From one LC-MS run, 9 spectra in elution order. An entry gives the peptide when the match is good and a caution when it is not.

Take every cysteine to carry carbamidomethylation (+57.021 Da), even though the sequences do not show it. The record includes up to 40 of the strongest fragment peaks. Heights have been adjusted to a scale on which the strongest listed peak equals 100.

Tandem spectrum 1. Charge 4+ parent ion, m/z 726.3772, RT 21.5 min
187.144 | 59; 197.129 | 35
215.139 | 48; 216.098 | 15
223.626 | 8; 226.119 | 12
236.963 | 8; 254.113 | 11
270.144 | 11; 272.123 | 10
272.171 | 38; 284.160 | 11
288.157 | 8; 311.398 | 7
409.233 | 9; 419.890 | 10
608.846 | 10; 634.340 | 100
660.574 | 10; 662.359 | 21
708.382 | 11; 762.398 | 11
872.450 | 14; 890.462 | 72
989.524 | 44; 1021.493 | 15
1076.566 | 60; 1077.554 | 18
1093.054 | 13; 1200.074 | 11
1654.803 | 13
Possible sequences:
  LTSTVNTSSVTRPASGQHSVQQPQHPR as its M+2 isotope	leaning
  LTSTVNTSSVTRPASGQ(+0.98)HSVQQPQHPR as its M+1 isotope	doubtful
Labelled peaks, taking the likeliest candidate: 272.171: y(2); 409.233: y(3); 634.340: y(5); 762.398: y(6); 890.462: y(7); 989.524: y(8); 1076.566: y(9); 215.139: b(2); 708.382: b(14)^2; 197.129: b(2)-H2O; 284.160: b(3)-H2O; 187.144: a(2); 216.098: int(NT); 226.119: int(QP); 270.144: int(STV-H2O); 288.157: int(STV)

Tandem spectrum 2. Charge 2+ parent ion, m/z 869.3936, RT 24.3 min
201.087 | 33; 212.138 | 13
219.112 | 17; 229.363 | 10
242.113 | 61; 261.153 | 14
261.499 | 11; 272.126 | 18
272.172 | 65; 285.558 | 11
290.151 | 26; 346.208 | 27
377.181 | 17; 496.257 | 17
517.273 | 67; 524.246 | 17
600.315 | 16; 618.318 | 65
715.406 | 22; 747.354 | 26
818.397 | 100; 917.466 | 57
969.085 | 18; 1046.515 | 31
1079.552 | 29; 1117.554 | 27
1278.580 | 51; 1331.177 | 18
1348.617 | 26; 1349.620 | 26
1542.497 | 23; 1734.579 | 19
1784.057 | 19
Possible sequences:
  STAEACAEVAETPSASR as its M+1 isotope	confident
Elemental formula: C68H113N21O30S
Labelled peaks: 517.273: y(5); 618.318: y(6); 747.354: y(7); 818.397: y(8); 917.466: y(9); 1046.515: y(10); 1117.554: y(11); 1348.617: y(13); 600.315: y(6)-H2O; 242.113: b(3)-H2O; 201.087: int(AE); 272.126: int(AEA); 1349.620: y(13) 13C

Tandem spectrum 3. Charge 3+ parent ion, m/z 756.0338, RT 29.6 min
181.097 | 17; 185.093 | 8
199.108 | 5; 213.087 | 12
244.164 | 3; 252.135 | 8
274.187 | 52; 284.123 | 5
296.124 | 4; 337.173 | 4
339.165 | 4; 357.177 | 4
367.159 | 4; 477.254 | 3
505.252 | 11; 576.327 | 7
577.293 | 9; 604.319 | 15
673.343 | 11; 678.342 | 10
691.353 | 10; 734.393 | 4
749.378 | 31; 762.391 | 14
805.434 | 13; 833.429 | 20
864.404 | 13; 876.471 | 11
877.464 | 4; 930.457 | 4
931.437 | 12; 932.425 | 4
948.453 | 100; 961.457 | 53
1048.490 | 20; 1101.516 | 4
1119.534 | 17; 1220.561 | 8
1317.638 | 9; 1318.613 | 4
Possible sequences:
  RGGAYVSAADPTASPDATTSDVR as its M+1 isotope	confident
Elemental formula: C93H149N29O37
Labelled peaks: 274.187: y(2); 577.293: y(5); 678.342: y(6); 749.378: y(7); 864.404: y(8); 961.457: y(9); 1048.490: y(10); 1119.534: y(11); 1317.638: y(13); 505.252: b(5); 604.319: b(6); 691.353: b(7); 762.391: b(8); 833.429: b(9); 948.453: b(10); 1101.516: y(11)-H2O; 673.343: b(7)-H2O; 337.173: b(7)-H2O^2; 477.254: a(5); 576.327: a(6); 734.393: a(8); 805.434: a(9); 181.097: int(PT-H2O); 185.093: int(SP); 199.108: int(PT); 213.087: int(DP); 284.123: int(ADP); 357.177: int(PTAS)

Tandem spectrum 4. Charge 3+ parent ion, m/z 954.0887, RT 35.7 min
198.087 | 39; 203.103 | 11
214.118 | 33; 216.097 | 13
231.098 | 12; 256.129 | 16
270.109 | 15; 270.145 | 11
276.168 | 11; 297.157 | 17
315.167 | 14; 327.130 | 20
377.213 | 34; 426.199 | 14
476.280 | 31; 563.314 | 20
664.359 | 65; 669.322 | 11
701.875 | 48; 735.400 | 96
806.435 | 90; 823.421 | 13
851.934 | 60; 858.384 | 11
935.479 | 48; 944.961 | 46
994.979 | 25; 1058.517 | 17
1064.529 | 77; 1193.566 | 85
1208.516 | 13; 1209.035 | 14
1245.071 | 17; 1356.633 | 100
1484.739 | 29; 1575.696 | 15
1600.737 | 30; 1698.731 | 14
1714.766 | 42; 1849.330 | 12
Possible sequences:
  VGGTEGGSDGDNVDDKYEEEAATSVTTR as its M+1 isotope	confident
Elemental formula: C114H179N33O53
Labelled peaks: 276.168: y(2); 377.213: y(3); 476.280: y(4); 563.314: y(5); 664.359: y(6); 735.400: y(7); 806.435: y(8); 935.479: y(9); 1064.529: y(10); 1193.566: y(11); 1356.633: y(12); 1484.739: y(13); 1714.766: y(15); 1208.516: y(23)^2; 214.118: b(3); 315.167: b(4); 297.157: b(4)-H2O; 426.199: b(5)-H2O; 198.087: int(GGT-H2O); 203.103: int(TT); 216.097: int(GGT); 231.098: int(TE)

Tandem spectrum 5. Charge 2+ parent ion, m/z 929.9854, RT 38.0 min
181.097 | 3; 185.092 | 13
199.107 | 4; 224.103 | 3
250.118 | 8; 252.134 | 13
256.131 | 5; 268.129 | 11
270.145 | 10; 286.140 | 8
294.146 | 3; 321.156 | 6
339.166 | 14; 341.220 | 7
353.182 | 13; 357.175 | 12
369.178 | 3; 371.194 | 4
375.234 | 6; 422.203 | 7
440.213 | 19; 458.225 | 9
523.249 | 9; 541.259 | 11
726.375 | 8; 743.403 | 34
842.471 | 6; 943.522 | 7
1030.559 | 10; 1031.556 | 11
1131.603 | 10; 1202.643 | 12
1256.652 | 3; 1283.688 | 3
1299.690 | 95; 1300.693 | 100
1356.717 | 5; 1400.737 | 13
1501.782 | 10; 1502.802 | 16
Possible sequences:
  SPTATTPATSTVPAAELSR as its M+1 isotope	confident
Elemental formula: C78H132N22O30
Labelled peaks: 375.234: y(3); 743.403: y(7); 842.471: y(8); 943.522: y(9); 1030.559: y(10); 1131.603: y(11); 1202.643: y(12); 1299.690: y(13); 1400.737: y(14); 1501.782: y(15); 185.092: b(2); 286.140: b(3); 357.175: b(4); 458.225: b(5); 726.375: y(7)-NH3; 268.129: b(3)-H2O; 339.166: b(4)-H2O; 440.213: b(5)-H2O; 541.259: b(6)-H2O; 181.097: int(PT-H2O); 199.107: int(PT); 252.134: int(PTA-H2O); 270.145: int(PTA); 369.178: int(PAAE); 371.194: int(PTAT); 1031.556: y(10) 13C; 1300.693: y(13) 13C

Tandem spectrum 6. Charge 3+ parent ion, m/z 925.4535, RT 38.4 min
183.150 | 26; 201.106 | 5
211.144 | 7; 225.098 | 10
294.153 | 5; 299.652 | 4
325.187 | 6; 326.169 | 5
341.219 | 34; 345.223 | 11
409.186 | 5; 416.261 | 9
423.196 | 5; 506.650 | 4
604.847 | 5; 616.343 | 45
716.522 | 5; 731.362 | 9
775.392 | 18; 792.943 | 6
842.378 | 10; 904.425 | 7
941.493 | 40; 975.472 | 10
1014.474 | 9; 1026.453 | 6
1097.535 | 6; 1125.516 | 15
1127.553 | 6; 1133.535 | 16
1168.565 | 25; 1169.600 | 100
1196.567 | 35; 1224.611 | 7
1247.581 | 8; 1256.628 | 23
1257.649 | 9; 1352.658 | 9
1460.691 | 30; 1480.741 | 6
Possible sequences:
  QGAAERDNPSVAPSHSPMPIDAEAVAR as its M+1 isotope	fairly confident
Elemental formula: C115H185N37O41S
Labelled peaks: 345.223: y(3); 416.261: y(4); 616.343: y(6); 731.362: y(7); 941.493: y(9); 1169.600: y(11); 1256.628: y(12); 1480.741: y(14); 842.378: b(8); 1026.453: b(10); 1125.516: b(11); 1196.567: b(12); 1097.535: a(11); 1168.565: a(12); 183.150: int(PI-CO); 211.144: int(PI); 225.098: int(SH); 326.169: int(PID); 409.186: int(PSHS)

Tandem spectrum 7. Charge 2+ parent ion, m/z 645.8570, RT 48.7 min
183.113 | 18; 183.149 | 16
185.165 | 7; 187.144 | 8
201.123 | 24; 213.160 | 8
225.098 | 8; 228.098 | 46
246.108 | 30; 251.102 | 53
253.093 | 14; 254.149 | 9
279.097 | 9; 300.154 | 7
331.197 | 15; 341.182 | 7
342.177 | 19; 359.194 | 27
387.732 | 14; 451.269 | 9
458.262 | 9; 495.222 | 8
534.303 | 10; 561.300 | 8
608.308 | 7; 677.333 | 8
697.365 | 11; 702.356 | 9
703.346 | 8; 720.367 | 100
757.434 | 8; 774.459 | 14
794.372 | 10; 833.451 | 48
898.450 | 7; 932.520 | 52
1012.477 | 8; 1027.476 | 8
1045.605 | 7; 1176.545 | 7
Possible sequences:
  SSAIVLPTYPSR	fairly confident
Elemental formula: C58H95N15O18
Specificity: one end was not made by the enzyme
Labelled peaks: 720.367: y(6); 833.451: y(7); 1045.605: y(9); 246.108: b(3); 359.194: b(4); 458.262: b(5); 932.520: b(9); 342.177: y(3)-NH3; 702.356: y(6)-H2O; 703.346: y(6)-NH3; 228.098: b(3)-H2O; 341.182: b(4)-H2O; 331.197: a(4); 185.165: int(IV-CO); 213.160: int(IV)

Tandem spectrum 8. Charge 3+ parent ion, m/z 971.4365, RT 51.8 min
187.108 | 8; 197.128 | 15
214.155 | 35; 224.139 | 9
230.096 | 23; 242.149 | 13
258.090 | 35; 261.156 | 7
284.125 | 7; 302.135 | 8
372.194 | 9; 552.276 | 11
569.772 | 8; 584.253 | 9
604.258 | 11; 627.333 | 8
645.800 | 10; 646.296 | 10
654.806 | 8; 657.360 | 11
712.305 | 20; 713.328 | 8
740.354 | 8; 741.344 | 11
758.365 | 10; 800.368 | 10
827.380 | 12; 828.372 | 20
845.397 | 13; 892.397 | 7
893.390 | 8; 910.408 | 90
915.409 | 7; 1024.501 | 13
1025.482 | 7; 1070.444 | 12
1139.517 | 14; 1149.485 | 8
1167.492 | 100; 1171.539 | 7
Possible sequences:
  QIFMTHSPVDTSVDSVPCPTCGSFNK as its M+1 isotope	fairly confident
Elemental formula: C124H191N33O42S3
Labelled peaks: 261.156: y(2); 552.276: y(5); 712.305: y(6); 910.408: y(8); 1070.444: y(9); 1167.492: y(10); 584.253: y(10)^2; 242.149: b(2); 758.365: b(6); 845.397: b(7); 892.397: y(8)-H2O; 893.390: y(8)-NH3; 1149.485: y(10)-H2O; 224.139: b(2)-H2O; 372.194: b(3)-NH3; 740.354: b(6)-H2O; 741.344: b(6)-NH3; 827.380: b(7)-H2O; 828.372: b(7)-NH3; 1024.501: b(9)-NH3; 1139.517: b(10)-NH3; 569.772: b(10)-H2O^2; 214.155: a(2); 187.108: int(SV); 197.128: int(PV); 230.096: int(PC-CO); 258.090: int(PC); 284.125: int(SVD-H2O); 302.135: int(SVD)

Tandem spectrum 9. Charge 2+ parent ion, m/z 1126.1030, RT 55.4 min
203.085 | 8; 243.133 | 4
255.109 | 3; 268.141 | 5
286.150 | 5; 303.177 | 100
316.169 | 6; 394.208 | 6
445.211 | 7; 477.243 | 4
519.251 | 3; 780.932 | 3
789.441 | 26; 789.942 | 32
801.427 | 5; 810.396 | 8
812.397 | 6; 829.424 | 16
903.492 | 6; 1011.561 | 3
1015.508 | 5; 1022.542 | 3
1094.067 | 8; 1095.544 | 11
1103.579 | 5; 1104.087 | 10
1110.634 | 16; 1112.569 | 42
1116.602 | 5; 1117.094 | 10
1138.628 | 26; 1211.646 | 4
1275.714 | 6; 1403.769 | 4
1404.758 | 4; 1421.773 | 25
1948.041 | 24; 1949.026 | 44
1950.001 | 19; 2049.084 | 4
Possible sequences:
  MAIELDRPLVPPAQTVTDGAR as its M+1 isotope	confident
Elemental formula: C97H164N28O31S
Labelled peaks: 303.177: y(3); 519.251: y(5); 1015.508: y(10); 1112.569: y(11); 1211.646: y(12); 1421.773: y(14); 789.441: y(15)^2; 903.492: y(17)^2; 203.085: b(2); 316.169: b(3); 445.211: b(4); 829.424: b(7); 1138.628: b(10); 1403.769: b(13); 286.150: y(3)-NH3; 1095.544: y(11)-NH3; 1404.758: y(14)-NH3; 780.932: y(15)-NH3^2; 812.397: b(7)-NH3; 1022.542: b(9)-NH3; 801.427: a(7); 1110.634: a(10); 1116.602: precursor-H2O^2; 1117.094: precursor-NH3^2; 243.133: int(IE); 394.208: int(PPAQ); 789.942: y(15)^2 13C

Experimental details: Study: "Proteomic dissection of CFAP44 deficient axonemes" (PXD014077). Derived from Leishmania mexicana MHOM/GT/2001/U1103. The study asks how loss of the axonemal protein CFAP44 changes the protein composition of the Leishmania mexicana flagellar axoneme. Flagellar skeletons were purified from CFAP44 knockout promastigotes and the parental Cas9 T7 line and compared by label-free quantitative proteomics. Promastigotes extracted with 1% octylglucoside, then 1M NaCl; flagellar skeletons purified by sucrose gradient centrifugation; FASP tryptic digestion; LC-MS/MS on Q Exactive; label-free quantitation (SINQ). Sample conditions: strain: MHOM/GT/2001/U1103 Cas9 T7; material: flagellar skeletons (axonemes) of promastigotes; genotype: parental (Cas9 T7); extract: detergent- and salt-insoluble flagellar skeleton fraction. Enzymatic digestion was performed using trypsin. The peptide ions were fragmented by HCD; the mass spectrometer was Q Exactive.